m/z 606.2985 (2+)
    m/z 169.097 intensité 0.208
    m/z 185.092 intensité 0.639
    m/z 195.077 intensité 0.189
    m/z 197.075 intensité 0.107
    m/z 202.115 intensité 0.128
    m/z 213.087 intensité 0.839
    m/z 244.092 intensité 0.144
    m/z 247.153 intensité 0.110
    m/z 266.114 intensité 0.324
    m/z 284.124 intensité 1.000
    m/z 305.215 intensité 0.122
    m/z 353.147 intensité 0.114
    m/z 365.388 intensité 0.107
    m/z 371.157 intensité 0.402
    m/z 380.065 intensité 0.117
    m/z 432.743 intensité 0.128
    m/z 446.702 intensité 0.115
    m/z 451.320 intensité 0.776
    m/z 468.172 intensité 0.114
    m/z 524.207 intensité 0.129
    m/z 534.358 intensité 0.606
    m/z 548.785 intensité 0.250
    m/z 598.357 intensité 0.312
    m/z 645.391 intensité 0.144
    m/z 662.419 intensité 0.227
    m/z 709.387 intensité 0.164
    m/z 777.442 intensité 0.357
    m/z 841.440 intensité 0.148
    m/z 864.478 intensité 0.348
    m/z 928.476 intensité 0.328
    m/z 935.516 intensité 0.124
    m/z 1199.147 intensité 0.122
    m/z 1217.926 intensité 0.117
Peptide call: DPASDQM(ox)K(tmtpro) [99%]
Calculated monoisotopic mass: 1210.5824 Da; Precursor mass error: +0.0 ppm; Bonds covered: 6 of 7; Precursor neutral mass: 1210.582 Da; Residues the ladder does not order: D5-Q6
Peak annotations:
| m/z | ion |
|---|---|
| 284.124 | b3 |
| 213.087 | b2 |
| 451.320 | y1 |
| 185.092 | a2 |
| 534.358 | y2-CH4SO |
| 371.157 | b4 |
| 777.442 | y4-CH4SO |
| 864.478 | y5-CH4SO |
| 928.476 | y5 |
| 266.114 | b3-H2O |
| 598.357 | y2 |
| 548.785 | y7^2 |
| 662.419 | y3-CH4SO |
| 169.097 | PA internal |
| 195.077 | b2-H2O |
| 709.387 | y3-NH3 |
| 841.440 | y4 |
| 244.092 | DQ internal |
| 935.516 | y6-CH4SO |
| 305.215 | tag ion |
| 468.172 | b5-H2O |
| 353.147 | b4-H2O |

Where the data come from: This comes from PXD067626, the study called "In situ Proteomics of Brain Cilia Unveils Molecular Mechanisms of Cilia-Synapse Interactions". Sample origin: Mus musculus. Sample conditions: extract: streptavidin-enriched biotinylated proteins; fraction: fraction 1. Proteolysis: trypsin. Spectra were acquired by HCD fragmentation.